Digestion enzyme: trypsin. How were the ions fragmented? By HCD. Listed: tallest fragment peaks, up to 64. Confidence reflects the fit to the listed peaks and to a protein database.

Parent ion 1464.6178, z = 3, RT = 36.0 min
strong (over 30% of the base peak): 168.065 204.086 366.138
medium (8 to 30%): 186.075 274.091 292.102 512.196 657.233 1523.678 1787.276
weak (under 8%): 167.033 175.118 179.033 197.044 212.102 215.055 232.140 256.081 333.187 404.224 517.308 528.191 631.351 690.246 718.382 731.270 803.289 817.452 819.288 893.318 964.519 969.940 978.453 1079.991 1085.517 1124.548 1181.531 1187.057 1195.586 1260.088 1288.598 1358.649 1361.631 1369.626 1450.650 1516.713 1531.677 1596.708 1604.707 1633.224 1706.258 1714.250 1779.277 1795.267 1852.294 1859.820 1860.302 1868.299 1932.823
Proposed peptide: ITPNNN[+2221.7878]GTYAC[+57.0215]FVSNLATGR (0.90)
Modifications: an N-glycan of composition HexNAc4Hex6Fuc1NeuAc1 on N6 and carbamidomethylation on C11 | Molecular formula: C177H283N33O93S | Mass error: +3.8 ppm | Intensity explained: 84% | Backbone bonds with an ion: 14 of 19 | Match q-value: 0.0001 | Observed mass: 4390.832 Da | Residues the ladder does not order: I1-T2, P3-N6, G7-T8
Interpreted peaks:
ox HexNAc-2H2O	168.065
y1	175.118
ox HexNAc-H2O	186.075
ox HexNAc	204.086
internal PN	212.102
y2	232.140
ox NeuAc-H2O	274.091
ox NeuAc	292.102
y3	333.187
ox HexHexNAc	366.138
y4	404.224
ox HexHexNAcFuc	512.196
y5	517.308
ox Hex2HexNAc	528.191
y6	631.351
ox HexHexNAcNeuAc	657.233
y7	718.382
y8	817.452
y9	964.519
y18-NH3++	969.940
y18++	978.453
Y0++	1085.517
y10	1124.548
Y1++	1187.057
y11	1195.586
Y1+Fuc++	1260.088
Y2++	1288.598
y12	1358.649
Y2+Fuc++	1361.631
Y3++	1369.626
Y4++	1450.650
y14	1516.713
Y5++	1531.677